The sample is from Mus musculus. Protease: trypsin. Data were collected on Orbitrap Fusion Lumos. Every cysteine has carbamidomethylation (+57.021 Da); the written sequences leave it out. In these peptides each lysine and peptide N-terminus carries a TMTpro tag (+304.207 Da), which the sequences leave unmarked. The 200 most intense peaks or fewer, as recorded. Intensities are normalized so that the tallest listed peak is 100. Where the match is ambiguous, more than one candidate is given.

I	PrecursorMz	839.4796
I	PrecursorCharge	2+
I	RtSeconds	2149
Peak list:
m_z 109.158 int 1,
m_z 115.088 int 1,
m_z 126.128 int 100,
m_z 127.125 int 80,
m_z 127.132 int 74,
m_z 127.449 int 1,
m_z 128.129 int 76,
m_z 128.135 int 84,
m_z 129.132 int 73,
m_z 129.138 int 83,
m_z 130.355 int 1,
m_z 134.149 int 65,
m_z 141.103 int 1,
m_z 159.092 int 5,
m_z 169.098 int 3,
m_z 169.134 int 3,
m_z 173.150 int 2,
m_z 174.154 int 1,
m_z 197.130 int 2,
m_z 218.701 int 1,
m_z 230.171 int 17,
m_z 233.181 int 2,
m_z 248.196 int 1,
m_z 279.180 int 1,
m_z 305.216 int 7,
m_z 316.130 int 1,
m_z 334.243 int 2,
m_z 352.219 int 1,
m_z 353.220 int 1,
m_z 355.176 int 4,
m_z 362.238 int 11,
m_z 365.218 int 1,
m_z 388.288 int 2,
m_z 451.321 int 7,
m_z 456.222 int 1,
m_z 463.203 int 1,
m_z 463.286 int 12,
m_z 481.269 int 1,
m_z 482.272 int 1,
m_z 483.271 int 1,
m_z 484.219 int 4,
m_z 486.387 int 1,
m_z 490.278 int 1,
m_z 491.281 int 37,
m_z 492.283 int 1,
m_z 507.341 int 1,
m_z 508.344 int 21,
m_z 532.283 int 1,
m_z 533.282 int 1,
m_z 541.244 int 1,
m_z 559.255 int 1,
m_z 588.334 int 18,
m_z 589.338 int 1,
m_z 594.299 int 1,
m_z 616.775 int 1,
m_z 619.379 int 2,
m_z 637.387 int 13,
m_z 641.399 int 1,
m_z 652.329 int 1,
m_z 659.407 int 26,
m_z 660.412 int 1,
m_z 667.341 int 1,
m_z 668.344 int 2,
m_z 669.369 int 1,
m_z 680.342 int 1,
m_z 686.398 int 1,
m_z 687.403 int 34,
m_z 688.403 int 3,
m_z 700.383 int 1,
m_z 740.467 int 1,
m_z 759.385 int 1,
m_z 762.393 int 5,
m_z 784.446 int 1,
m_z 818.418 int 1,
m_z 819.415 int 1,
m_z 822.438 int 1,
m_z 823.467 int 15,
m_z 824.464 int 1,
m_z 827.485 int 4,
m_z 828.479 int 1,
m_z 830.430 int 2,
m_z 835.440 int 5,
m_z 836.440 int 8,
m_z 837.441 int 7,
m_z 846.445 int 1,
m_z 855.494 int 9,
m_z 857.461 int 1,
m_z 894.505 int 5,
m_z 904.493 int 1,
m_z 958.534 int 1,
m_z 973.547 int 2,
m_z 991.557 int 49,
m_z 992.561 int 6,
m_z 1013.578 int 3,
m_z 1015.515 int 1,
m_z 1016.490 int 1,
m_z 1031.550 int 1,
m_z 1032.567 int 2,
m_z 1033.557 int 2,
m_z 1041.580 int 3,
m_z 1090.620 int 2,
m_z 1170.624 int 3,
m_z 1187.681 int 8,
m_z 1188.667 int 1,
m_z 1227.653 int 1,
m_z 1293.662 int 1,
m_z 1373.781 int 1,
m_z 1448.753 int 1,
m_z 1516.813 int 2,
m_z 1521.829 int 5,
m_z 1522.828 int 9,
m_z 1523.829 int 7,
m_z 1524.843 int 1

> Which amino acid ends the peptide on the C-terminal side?
Residue: lysine (K).

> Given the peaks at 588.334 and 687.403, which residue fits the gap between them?
The gap amounts to 99.069; the matching residue is valine (V) at residue mass 99.068.

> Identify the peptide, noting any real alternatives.
GEPVPAWEGK (confidence 99%)

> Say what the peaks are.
[(451.321, "y1"), (508.344, "y2"), (637.387, "y3"), (823.467, "y4"), (894.505, "y5"), (991.557, "y6"), (1090.620, "y7"), (1187.681, "y8"), (362.238, "b1"), (491.281, "b2"), (588.334, "b3"), (687.403, "b4"), (855.494, "b6"), (1041.580, "b7"), (1170.624, "b8"), (619.379, "y3-H2O"), (973.547, "y6-H2O"), (334.243, "a1"), (463.286, "a2"), (659.407, "a4"), (1013.578, "a7"), (141.103, "int PA-CO"), (169.098, "int PA"), (169.134, "int PV-CO"), (197.130, "int PV"), (316.130, "int WE"), (355.176, "int PAW"), (365.218, "int PVPA"), (484.219, "int PAWE"), (541.244, "int PAWEG"), (680.342, "int PVPAWE"), (159.092, "immonium W"), (305.216, "intact tag"), (126.128, "tag reporter"), (127.125, "tag reporter"), (127.132, "tag reporter"), (128.129, "tag reporter"), (128.135, "tag reporter"), (129.132, "tag reporter"), (129.138, "tag reporter"), (134.149, "tag reporter"), (492.283, "b2 iso1"), (589.338, "b3 iso1"), (660.412, "a4 iso1"), (688.403, "b4 iso1"), (824.464, "y4 iso1"), (992.561, "y6 iso1")]

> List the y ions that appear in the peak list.
y1, y2, y3, y4, y5, y6, y7 and y8.

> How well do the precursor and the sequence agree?
Referenced to the computed m/z of 839.4764, the error is +3.8 ppm.

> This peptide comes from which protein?
Microtubule-associated protein 1A (Map1a, Q9QYR6), residues 1638 to 1647.